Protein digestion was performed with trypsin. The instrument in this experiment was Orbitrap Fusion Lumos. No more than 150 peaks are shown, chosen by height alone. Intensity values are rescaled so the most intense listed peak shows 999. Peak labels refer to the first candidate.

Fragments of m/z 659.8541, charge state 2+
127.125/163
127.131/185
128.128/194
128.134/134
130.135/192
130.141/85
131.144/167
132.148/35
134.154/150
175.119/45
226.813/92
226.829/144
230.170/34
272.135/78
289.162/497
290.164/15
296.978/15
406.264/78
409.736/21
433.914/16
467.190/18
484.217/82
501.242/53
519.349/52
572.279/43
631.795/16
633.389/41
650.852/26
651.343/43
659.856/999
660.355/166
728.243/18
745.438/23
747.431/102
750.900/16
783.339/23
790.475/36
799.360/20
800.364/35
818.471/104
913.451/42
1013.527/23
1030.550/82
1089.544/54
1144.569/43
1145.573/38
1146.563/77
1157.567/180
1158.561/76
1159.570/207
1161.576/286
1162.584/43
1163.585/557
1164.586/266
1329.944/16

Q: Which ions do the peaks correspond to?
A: 175.119 is y1, 289.162 is y2, 501.242 is y4, 572.279 is y5, 800.364 is y7, 913.451 is y8, 406.264 is b1, 519.349 is b2, 633.389 is b3, 747.431 is b4, 818.471 is b5, 1030.550 is b7, 272.135 is y2-NH3, 484.217 is y4-NH3, 783.339 is y7-NH3, 1013.527 is b7-NH3, 790.475 is a5, 650.852 is p-H2O++, 651.343 is p-NH3++, 659.856 is p++, 127.125 is reporter ion, 127.131 is reporter ion, 128.128 is reporter ion, 128.134 is reporter ion, 130.135 is reporter ion, 130.141 is reporter ion, 131.144 is reporter ion, 132.148 is reporter ion, 134.154 is reporter ion, 290.164 is y2 M+1, 660.355 is p++ M+1

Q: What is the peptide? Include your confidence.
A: [+304.2071]-TINNAPDNR 99%